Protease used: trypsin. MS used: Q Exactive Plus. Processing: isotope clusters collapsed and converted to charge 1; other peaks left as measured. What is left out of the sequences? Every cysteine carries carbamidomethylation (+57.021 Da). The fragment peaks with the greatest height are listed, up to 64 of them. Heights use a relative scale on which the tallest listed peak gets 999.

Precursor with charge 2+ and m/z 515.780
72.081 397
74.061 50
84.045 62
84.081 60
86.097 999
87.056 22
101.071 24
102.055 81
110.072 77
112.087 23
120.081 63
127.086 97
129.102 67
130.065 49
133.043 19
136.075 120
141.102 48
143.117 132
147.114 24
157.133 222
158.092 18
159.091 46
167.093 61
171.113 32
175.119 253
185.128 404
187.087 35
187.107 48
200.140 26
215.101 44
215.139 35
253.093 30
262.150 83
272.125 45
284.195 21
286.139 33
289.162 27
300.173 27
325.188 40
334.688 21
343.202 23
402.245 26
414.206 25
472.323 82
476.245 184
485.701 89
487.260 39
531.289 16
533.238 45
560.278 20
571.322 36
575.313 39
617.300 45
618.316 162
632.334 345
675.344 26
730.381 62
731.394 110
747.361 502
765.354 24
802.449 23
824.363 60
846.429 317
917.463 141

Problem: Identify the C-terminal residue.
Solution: Residue: arginine (R).

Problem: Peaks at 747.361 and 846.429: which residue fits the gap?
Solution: Gap of 99.068 observed, consistent with residue mass 99.068 for valine (V).

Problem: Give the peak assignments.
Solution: immonium L/I at 86.097 | y7 at 747.361 | b2 at 185.128 | immonium V at 72.081 | y6 at 632.334 | y8 at 846.429 | y1 at 175.119 | a2 at 157.133 | y4 at 476.245 | y9 at 917.463 | int. AV-CO at 143.117 | int. VS at 187.107 | int. VDG at 272.125 | int. VD at 215.101 | y5 at 575.313 | int. AVD at 286.139 | int. AV at 171.113 | immonium R-NH3 at 112.087 | b3 at 284.195 | y1-NH3 at 158.092

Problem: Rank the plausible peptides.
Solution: LAVDGVSVDR
Conf.: very high, 99%
Other possibilities: none

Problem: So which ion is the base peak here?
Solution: The ion immonium L/I accounts for m/z 86.097: the immonium ion of leucine or isoleucine.